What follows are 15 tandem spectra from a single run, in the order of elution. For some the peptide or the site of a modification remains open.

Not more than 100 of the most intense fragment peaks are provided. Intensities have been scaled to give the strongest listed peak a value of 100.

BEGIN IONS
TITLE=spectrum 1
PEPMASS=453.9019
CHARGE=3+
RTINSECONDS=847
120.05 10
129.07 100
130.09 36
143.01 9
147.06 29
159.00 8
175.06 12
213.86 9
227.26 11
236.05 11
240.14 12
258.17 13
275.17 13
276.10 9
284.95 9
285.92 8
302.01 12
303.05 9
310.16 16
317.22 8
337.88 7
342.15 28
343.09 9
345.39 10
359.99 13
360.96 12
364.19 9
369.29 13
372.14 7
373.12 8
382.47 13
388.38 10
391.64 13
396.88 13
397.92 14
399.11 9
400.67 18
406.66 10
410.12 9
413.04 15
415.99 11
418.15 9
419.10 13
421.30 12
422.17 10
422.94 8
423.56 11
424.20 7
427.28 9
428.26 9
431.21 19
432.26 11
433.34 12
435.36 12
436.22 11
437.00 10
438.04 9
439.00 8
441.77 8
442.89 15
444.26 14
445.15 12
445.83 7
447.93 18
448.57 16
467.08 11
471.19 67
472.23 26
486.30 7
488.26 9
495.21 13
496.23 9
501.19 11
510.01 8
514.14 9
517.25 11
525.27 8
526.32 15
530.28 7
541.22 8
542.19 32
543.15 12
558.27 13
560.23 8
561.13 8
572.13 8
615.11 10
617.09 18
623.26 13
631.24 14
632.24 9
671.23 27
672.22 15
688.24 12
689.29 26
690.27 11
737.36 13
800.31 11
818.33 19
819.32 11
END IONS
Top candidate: RANEAED(+57.02)ELKK
ID confidence: more likely than not, 65%
Alternative assignments: RANEAE(+57.02)DELKK (less likely, 5%)
These differ only in where the modification sits.
Annotation, assuming the first:
129.07: a1 or y1-18
147.06: y1
275.17: y2
342.15: b3
471.19: b4
472.23: b4 13C
517.25: y4
542.19: b5
671.23: b6
672.22: b6 13C
689.29: y5
690.27: y5 13C
818.33: y6
819.32: y6 13C

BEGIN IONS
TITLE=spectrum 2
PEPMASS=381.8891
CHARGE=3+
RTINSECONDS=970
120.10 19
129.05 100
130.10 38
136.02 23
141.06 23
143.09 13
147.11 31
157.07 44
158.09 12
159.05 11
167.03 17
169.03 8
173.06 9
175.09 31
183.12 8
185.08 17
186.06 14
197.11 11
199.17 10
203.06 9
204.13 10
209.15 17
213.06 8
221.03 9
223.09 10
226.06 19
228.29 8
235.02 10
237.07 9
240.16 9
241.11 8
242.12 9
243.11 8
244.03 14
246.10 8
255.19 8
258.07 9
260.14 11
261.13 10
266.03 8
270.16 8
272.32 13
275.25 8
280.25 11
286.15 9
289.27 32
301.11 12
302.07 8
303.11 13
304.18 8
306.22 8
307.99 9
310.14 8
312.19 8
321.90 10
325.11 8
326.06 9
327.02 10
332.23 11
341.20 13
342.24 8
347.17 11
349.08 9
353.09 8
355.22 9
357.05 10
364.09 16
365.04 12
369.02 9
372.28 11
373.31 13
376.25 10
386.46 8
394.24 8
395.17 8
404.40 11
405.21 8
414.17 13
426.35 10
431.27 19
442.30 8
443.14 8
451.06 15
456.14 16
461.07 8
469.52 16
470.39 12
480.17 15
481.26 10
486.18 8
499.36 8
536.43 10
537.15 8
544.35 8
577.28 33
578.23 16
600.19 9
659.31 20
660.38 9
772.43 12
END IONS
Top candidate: (+57.02)-ADKIDLQKR
ID confidence: about even, 50%
Alternative assignments: AD(+57.02)KIDLQKR (less likely, 25%)
These differ only in where the modification sits.
Annotation, assuming the first:
129.05: b1
157.07: y1-18
175.09: y1
226.06: b2-18
244.03: b2
286.15: y2-17
303.11: y2
431.27: y3
544.35: y4
600.19: b5
659.31: y5
660.38: y5 13C
772.43: y6

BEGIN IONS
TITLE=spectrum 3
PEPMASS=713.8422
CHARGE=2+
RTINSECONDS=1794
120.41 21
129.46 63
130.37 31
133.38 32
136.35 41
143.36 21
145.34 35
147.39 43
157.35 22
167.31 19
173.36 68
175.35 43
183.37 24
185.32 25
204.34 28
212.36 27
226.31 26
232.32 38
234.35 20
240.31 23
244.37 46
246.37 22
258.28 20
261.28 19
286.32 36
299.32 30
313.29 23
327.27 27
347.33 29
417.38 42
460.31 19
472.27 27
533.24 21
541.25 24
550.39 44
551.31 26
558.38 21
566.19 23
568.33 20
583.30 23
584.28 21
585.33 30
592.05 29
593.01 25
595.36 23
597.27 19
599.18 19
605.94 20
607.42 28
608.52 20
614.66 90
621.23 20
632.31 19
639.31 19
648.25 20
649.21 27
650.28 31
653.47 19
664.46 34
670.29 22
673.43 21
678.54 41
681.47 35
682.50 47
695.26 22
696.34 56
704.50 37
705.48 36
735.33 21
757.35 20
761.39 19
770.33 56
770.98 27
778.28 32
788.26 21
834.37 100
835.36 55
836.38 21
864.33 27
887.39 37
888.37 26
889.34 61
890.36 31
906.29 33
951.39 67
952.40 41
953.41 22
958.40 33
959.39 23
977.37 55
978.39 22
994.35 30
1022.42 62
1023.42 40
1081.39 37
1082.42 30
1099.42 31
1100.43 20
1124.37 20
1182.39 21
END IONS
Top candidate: TAAC(+57.02)ASEQM(+15.99)ITVK picked at isotope +1
ID confidence: almost certain, 99%
Alternative assignments: none in contention
Monoisotopic mass: 1424.6640 Da
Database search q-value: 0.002
Protein match: Uncharacterized protein (A0A913YQH4)
Location: 1587-1599
Annotation:
145.34: a2
147.39: y1
173.36: b2
226.31: b3-18
244.37: b3
246.37: y2
347.33: y3
460.31: y4
592.05: y10^2
607.42: y5
673.43: b7-18
704.50: parent-18^2
951.39: y8
952.40: y8 13C
1022.42: y9
1023.42: y9 13C

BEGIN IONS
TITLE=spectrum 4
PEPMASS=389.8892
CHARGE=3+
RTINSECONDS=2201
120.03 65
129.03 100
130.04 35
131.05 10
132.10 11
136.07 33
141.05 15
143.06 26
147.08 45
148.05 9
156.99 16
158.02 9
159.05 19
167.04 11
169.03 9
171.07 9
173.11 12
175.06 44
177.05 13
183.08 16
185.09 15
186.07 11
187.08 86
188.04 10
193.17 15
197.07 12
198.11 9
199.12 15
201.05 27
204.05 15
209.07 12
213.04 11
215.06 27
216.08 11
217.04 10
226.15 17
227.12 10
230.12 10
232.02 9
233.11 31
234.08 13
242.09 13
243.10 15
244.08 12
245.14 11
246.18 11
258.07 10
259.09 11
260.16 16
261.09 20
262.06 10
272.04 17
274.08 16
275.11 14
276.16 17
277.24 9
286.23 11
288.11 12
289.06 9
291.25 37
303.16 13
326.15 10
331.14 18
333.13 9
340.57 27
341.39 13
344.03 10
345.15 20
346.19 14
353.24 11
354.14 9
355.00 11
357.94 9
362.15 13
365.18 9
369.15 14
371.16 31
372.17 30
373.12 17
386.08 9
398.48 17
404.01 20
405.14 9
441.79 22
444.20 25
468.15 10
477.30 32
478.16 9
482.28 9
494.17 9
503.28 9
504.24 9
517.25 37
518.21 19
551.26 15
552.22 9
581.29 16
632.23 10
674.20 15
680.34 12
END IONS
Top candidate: TLASDVH(+57.02)IVR
ID confidence: about even, 60%
Alternative assignments: none in contention
Annotation:
175.06: y1
187.08: a2
215.06: b2
274.08: y2
286.23: b3
291.25: y4^2
441.79: y7^2
477.30: y8^2
581.29: y4
680.34: y5

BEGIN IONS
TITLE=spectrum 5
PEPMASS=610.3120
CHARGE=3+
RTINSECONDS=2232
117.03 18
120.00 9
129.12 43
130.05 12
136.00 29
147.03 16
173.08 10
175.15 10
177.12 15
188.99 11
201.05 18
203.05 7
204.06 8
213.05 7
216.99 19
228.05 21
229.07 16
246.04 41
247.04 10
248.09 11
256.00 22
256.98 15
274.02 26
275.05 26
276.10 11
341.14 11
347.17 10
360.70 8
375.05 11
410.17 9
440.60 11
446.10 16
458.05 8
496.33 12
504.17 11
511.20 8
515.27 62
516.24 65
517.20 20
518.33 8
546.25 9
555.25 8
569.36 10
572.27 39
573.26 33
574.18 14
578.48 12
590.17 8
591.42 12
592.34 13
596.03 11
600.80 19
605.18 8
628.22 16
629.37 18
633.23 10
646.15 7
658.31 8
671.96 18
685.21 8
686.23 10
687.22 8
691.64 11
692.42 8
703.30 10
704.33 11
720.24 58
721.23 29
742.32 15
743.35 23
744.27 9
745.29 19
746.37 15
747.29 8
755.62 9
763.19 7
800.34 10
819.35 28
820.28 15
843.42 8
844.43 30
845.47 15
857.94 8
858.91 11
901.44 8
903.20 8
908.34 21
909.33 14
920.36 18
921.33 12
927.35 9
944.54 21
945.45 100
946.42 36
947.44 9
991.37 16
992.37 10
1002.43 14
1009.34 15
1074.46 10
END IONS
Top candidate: IGFKPDSYTVSENDKK picked at isotope +1
ID confidence: almost certain, 99%
Alternative assignments: none in contention
Monoisotopic mass: 1826.9050 Da
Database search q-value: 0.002
Protein match: Calx-beta domain-containing protein (A0A913YH66)
Location: 220-235
Annotation:
120.00: imm F
136.00: imm Y
147.03: y1
275.05: y2
360.70: y6^2
504.17: y4
515.27: a5
572.27: y15^3
633.23: y5
658.31: b6
691.64: y12^2
720.24: y6
721.23: y6 13C
745.29: b7
819.35: y7
820.28: y7 13C
857.94: y15^2
908.34: b8
909.33: b8 13C
920.36: y8
921.33: y8 13C
991.37: b9-18
992.37: b9-18 13C
1009.34: b9

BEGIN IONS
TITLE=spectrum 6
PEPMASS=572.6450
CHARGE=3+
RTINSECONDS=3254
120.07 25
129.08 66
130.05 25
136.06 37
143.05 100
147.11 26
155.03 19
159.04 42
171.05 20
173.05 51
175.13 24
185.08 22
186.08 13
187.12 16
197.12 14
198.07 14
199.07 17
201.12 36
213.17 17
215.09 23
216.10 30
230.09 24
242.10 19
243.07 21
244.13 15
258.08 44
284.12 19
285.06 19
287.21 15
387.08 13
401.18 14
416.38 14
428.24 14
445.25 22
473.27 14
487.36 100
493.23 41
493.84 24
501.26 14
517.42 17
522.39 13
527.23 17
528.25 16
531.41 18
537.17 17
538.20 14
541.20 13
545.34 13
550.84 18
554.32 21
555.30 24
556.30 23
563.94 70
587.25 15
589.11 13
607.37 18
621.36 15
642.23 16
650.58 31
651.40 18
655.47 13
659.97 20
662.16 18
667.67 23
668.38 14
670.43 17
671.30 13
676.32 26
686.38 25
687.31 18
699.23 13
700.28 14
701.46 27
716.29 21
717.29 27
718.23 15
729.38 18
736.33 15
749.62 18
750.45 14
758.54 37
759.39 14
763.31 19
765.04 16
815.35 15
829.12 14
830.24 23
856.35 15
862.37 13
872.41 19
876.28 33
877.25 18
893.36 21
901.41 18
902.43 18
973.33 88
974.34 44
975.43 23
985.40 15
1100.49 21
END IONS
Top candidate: AENTSLDIE(+57.02)LQGLKK
ID confidence: more likely than not, 70%
Alternative assignments: none in contention
Annotation:
129.08: y1-18
147.11: y1
173.05: a2
201.12: b2
287.21: a3 or y5^2
445.25: y4
493.23: y8^2
550.84: y9^2
607.37: y10^2
650.58: y11^2
686.38: y6
701.46: y12^2
758.54: y13^2
872.41: y7
1100.49: y9

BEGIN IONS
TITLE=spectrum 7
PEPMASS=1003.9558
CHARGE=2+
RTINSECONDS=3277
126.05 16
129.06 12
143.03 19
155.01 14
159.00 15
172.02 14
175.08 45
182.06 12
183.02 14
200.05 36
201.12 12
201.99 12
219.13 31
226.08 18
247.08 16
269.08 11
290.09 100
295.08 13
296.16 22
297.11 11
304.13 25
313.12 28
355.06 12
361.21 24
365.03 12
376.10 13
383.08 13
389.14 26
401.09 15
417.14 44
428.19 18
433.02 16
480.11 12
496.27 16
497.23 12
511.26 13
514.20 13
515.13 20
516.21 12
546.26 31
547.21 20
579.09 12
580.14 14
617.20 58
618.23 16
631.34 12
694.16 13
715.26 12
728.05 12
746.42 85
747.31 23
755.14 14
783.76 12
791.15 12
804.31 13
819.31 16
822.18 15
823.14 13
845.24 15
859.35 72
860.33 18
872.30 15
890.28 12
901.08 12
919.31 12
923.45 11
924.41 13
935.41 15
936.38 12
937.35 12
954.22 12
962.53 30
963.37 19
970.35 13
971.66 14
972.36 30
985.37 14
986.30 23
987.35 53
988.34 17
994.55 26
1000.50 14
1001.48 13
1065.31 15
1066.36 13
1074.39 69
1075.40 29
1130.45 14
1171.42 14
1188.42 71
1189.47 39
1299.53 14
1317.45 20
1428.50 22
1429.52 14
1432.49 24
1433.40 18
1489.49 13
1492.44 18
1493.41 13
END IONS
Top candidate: AAM(+15.99)VE(+57.02)DENSQLEAEIER
ID confidence: less likely, 35%
Alternative assignments: AAM(+15.99)VED(+57.02)ENSQLEAEIER (less likely, 30%)
These differ only in where the modification sits.
Annotation, assuming the first:
143.03: b2
175.08: y1
290.09: b3
304.13: y2
389.14: b4
417.14: y3
546.26: y4
617.20: y5
618.23: y5 13C
746.42: y6
747.31: y6 13C
791.15: a7
819.31: b7
859.35: y7
860.33: y7 13C
970.35: y8-17
987.35: y8
988.34: y8 13C
1074.39: y9
1075.40: y9 13C
1171.42: y10-17
1188.42: y10
1189.47: y10 13C
1299.53: y11-18
1317.45: y11
1432.49: y12
1433.40: y12 13C

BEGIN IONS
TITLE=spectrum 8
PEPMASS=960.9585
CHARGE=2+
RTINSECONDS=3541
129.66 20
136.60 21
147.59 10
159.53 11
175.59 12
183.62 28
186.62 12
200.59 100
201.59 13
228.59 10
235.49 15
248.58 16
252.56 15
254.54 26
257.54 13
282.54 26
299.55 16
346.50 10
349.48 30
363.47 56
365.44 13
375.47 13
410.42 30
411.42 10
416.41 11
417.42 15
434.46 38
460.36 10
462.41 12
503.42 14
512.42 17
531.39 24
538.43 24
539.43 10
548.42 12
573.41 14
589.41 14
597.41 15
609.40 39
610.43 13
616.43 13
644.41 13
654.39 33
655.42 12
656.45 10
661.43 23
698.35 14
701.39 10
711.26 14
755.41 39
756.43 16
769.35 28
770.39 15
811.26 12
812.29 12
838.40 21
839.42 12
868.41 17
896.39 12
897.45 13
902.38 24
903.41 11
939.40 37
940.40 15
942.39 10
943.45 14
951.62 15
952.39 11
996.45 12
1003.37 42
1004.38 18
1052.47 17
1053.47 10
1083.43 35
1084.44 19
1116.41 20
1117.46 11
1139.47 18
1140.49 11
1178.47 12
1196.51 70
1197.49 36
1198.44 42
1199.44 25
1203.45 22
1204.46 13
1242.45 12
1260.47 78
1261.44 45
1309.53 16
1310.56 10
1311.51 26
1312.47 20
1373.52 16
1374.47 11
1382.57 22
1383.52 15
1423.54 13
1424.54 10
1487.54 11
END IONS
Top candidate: AQYANLGSLTM(+15.99)TGYE(+57.02)TK
ID confidence: more likely than not, 75%
Alternative assignments: none in contention
Annotation:
363.47: b3
416.41: b4-18 or y3-18
434.46: y3 or b4
531.39: b5-17
548.42: b5
597.41: y4
644.41: b6-17
654.39: y5
655.42: y5 13C
661.43: b6
701.39: b7-17
755.41: y6
756.43: y6 13C
902.38: y7
903.41: y7 13C
1003.37: y8
1004.38: y8 13C
1116.41: y9
1117.46: y9 13C
1203.45: y10
1204.46: y10 13C
1260.47: y11
1261.44: y11 13C

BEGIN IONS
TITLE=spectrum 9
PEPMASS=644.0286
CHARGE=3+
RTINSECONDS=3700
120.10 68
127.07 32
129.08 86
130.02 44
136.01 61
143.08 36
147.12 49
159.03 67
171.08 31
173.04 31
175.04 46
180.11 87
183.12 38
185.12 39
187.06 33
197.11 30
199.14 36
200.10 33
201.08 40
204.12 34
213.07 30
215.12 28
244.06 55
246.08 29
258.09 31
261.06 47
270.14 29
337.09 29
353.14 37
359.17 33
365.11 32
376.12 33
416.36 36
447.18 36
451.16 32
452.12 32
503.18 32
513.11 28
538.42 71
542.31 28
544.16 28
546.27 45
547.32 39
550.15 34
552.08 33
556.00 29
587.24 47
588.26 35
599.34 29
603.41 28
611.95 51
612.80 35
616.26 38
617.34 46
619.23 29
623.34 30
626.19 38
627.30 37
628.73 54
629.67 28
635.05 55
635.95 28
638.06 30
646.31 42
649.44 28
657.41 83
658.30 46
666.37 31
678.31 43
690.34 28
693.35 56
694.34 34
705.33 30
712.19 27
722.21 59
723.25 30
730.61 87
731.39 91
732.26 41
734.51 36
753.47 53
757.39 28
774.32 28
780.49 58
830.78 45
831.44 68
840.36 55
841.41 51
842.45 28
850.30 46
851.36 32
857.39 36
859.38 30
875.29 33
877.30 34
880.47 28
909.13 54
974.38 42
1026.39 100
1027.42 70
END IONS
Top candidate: LGVTVFGPGKVE(+57.02)QEVSVK
ID confidence: about even, 45%
Alternative assignments: LGVTVFGPGKVEQE(+57.02)VSVK (less likely, 25%)
These differ only in where the modification sits.
Annotation, assuming the first:
120.10: imm F
143.08: a2
147.12: y1
171.08: b2
246.08: y2
270.14: b3
552.08: y9^2
599.34: b6-18
617.34: b6
638.06: parent-18^3
657.41: y12^2
780.49: y14^2
875.29: y7
880.47: y16^2
909.13: y17^2
974.38: y8

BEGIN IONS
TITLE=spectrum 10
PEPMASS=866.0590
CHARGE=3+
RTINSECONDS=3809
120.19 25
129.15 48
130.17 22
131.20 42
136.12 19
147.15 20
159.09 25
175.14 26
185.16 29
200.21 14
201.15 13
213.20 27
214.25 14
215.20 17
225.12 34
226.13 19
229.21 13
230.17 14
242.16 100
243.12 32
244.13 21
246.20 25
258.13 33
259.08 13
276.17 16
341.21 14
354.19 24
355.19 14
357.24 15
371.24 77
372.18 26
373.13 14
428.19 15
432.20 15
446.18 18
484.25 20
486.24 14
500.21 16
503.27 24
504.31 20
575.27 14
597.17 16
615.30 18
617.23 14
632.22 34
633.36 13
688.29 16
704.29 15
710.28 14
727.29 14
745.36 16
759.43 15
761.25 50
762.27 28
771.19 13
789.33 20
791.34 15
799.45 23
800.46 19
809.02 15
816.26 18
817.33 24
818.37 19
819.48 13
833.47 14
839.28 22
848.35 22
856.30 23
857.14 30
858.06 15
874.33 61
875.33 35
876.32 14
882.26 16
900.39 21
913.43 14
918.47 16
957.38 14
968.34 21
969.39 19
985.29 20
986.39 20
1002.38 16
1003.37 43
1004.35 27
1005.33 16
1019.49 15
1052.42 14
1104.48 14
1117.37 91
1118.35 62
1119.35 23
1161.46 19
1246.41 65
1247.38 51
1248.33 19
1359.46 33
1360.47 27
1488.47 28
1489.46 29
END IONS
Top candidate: KPE(+57.02)C(+57.02)DEWGTGLDSM(+15.99)QTALDLEK
ID confidence: less likely, 35%
Alternative assignments: KPEC(+57.02)DE(+57.02)WGTGLDSM(+15.99)QTALDLEK (less likely, 10%); (+57.02)-KPEC(+57.02)DEWGTGLDSM(+15.99)QTALDLEK (less likely, 10%); KPEC(+57.02)D(+57.02)EWGTGLDSM(+15.99)QTALDLEK (less likely, 10%)
These differ only in where the modification sits.
Annotation, assuming the first:
129.15: y1-18
147.15: y1
159.09: imm W
276.17: y2
486.24: y4-18
617.23: y5
688.29: y6
789.33: y7
816.26: b6
985.29: b7-17
1002.38: b7
1104.48: b19^2

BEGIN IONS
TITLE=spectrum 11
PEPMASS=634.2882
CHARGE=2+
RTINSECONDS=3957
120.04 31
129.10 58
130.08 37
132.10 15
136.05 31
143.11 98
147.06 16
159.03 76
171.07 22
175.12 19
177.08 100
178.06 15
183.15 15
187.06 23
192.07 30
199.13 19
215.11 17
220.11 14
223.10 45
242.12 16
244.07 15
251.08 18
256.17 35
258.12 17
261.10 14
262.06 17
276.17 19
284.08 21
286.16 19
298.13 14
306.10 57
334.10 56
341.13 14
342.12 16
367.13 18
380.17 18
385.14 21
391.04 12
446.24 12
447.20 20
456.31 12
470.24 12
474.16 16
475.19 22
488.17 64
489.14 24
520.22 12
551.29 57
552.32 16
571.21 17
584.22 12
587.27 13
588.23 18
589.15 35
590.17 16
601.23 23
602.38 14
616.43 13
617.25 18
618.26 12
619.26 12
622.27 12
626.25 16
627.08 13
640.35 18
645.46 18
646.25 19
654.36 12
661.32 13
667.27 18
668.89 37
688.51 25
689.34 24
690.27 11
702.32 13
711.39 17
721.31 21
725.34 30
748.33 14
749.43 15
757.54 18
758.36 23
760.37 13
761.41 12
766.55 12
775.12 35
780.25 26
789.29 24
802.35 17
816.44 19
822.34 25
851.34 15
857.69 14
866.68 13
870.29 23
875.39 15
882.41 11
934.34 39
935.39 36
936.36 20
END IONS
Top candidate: (+57.02)-FEWM(+15.99)IPEDK
ID confidence: about even, 60%
Alternative assignments: FE(+57.02)WM(+15.99)IPEDK (less likely, 10%)
These differ only in where the modification sits.
Annotation, assuming the first:
120.04: imm F
129.10: y1-18
147.06: y1
159.03: imm W
177.08: a1
262.06: y2
306.10: a2
334.10: b2
391.04: y3
488.17: y4
489.14: y4 13C
520.22: b3
601.23: y5
667.27: b4
748.33: y6
780.25: b5
934.34: y7

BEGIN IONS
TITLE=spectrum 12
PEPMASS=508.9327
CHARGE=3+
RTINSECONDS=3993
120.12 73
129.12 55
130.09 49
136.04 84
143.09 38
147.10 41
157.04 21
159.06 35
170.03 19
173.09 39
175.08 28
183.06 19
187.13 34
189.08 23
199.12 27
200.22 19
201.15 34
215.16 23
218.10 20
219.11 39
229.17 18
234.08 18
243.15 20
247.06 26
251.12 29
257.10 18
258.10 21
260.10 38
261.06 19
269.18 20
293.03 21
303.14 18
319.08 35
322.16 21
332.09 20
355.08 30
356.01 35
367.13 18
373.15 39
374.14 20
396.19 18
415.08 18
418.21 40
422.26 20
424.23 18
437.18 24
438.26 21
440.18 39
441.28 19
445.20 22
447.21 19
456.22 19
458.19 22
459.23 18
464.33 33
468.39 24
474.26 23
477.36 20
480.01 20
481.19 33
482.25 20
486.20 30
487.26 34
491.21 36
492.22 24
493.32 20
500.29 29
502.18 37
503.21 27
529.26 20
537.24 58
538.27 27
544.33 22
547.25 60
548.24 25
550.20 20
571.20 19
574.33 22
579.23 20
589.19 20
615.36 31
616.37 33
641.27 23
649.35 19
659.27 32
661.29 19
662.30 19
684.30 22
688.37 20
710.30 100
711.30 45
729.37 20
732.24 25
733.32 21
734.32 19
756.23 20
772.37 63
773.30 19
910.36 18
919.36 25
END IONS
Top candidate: ISD(+57.02)LESLYEVTAK
ID confidence: more likely than not, 65%
Alternative assignments: (+57.02)-ISDLESLYEVTAK (less likely, 5%)
These differ only in where the modification sits.
Annotation, assuming the first:
136.04: imm Y
147.10: y1
173.09: a2
183.06: b2-18
201.15: b2
218.10: y2
319.08: y3
355.08: b3-18
356.01: y6^2
373.15: b3
418.21: y4
486.20: b4
529.26: y5-18
547.25: y5
548.24: y5 13C
615.36: b5
684.30: b6-18
710.30: y6
711.30: y6 13C
910.36: y8

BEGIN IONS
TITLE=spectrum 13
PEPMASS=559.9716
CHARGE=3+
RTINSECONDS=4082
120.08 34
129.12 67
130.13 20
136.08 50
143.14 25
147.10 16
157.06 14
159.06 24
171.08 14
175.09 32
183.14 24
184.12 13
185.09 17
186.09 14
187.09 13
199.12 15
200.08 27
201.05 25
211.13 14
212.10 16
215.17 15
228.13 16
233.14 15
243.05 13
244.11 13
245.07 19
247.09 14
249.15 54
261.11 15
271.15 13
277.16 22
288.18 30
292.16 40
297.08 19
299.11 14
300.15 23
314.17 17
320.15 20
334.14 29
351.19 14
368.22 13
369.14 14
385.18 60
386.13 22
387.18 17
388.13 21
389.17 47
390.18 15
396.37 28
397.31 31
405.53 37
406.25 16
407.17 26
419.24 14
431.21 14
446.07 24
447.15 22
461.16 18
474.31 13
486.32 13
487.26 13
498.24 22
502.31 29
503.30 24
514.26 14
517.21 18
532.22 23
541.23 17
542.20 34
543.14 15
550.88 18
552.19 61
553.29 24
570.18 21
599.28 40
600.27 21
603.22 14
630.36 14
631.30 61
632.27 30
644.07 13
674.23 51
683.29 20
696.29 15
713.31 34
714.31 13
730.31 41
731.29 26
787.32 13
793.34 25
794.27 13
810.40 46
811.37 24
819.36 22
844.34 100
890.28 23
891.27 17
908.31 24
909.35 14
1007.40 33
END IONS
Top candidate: (+57.02)-VYSYIANPNTIPLR
ID confidence: highly likely, 90%
Alternative assignments: none in contention
Monoisotopic mass: 1676.8886 Da
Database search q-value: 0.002
Protein match: Neural cell adhesion molecule 1-like (A0A913XXA0)
Location: 408-421
Annotation:
129.12: a1
136.08: imm Y
157.06: b1
175.09: y1
271.15: y2-17
288.18: y2
292.16: a2
320.15: b2
385.18: y3
386.13: y3 13C
405.53: y7^2
407.17: b3
498.24: y4
552.19: b4-18
553.29: b4-18 13C
570.18: b4
599.28: y5
600.27: y5 13C
683.29: b5
696.29: y6-17 or b12^2
713.31: y6
714.31: y6 13C
810.40: y7
811.37: y7 13C

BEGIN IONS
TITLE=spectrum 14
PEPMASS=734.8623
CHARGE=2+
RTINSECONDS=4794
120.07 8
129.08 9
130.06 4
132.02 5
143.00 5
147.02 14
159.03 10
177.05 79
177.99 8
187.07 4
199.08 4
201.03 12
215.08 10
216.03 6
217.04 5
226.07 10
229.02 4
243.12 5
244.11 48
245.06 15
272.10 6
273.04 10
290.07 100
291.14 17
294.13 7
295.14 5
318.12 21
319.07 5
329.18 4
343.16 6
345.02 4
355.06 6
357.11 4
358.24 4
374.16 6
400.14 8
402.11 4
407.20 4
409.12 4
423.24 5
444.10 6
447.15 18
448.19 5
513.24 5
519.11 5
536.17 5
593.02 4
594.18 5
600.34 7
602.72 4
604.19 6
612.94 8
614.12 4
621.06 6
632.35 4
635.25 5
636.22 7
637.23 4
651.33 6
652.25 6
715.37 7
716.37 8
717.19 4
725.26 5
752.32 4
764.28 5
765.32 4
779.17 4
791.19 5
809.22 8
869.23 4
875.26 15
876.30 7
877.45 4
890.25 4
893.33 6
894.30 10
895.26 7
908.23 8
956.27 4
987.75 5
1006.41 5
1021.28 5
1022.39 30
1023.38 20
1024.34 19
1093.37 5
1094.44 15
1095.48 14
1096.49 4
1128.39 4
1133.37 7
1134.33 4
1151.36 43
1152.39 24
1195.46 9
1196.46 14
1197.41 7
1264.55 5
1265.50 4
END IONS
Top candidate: (+57.02)-FLEFC(+57.02)DSIGVPK
ID confidence: more likely than not, 80%
Alternative assignments: none in contention
Annotation:
120.07: imm F
129.08: y1-18
147.02: y1
177.05: a1
226.07: y2-18
244.11: y2
290.07: a2
318.12: b2
343.16: y3
400.14: y4
447.15: b3
448.19: b3 13C
513.24: y5
594.18: b4
600.34: y6
715.37: y7
869.23: b6
875.26: y8
876.30: y8 13C
956.27: b7
1022.39: y9
1023.38: y9 13C
1133.37: y10-18
1134.33: y10-18 13C
1151.36: y10
1152.39: y10 13C
1264.55: y11
1265.50: y11 13C

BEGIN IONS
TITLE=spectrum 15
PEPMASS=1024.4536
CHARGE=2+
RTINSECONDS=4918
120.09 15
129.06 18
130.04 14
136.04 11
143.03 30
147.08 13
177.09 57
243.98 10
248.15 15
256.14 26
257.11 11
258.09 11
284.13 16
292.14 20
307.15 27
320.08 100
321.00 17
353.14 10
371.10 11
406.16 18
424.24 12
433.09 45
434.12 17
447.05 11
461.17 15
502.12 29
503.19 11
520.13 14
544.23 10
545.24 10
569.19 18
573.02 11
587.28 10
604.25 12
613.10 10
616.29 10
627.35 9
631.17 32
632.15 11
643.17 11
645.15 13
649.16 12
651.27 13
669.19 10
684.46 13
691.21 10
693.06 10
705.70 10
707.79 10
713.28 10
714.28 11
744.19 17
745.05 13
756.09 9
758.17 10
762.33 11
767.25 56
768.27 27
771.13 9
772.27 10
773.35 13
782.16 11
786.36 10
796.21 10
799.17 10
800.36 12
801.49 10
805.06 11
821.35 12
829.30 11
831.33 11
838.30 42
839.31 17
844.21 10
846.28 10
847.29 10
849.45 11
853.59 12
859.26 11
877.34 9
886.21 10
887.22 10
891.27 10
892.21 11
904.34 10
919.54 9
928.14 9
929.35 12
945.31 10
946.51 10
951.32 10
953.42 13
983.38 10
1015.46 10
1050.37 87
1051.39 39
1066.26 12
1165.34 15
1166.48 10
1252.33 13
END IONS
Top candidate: (+57.02)-FDLSEFSDPDAPTYVC(+57.02)K
ID confidence: highly likely, 85%
Alternative assignments: FD(+57.02)LSEFSDPDAPTYVC(+57.02)K (less likely, 5%)
These differ only in where the modification sits.
Monoisotopic mass: 2046.8881 Da
Protein match: MACPF domain-containing protein (A0A913YH92)
Location: 355-371
Annotation, assuming the first:
120.09: imm F
136.04: imm Y
147.08: y1
177.09: a1
307.15: y2
320.08: b2
406.16: y3
433.09: b3
434.12: b3 13C
502.12: b4-18
503.19: b4-18 13C
520.13: b4
569.19: y4
631.17: b5-18
632.15: b5-18 13C
649.16: b5
767.25: y6
796.21: b6
838.30: y7
839.31: y7 13C
953.42: y8
1015.46: parent-18^2
1050.37: y9
1051.39: y9 13C
1165.34: y10
1166.48: y10 13C
1252.33: y11

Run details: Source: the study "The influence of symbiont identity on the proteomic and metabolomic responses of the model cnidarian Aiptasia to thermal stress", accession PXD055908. The sample under study is from Exaiptasia diaphana. Host fraction separated from symbionts by centrifugation, freeze-dried; proteins from metabolite-extraction pellet by filter-aided prep (SDC, reduction, alkylation, trypsin), C18 desalting; nanoLC C18 gradient, Orbitrap Fusion Lumos DDA top-20 HCD, ion-trap MS2. Conditions of this sample: material: host tissue fraction (symbionts removed). Digest: trypsin. Note that the data were acquired on Orbitrap Fusion Lumos with HCD fragmentation. The fragment scans are low resolution (about ±0.5 m/z).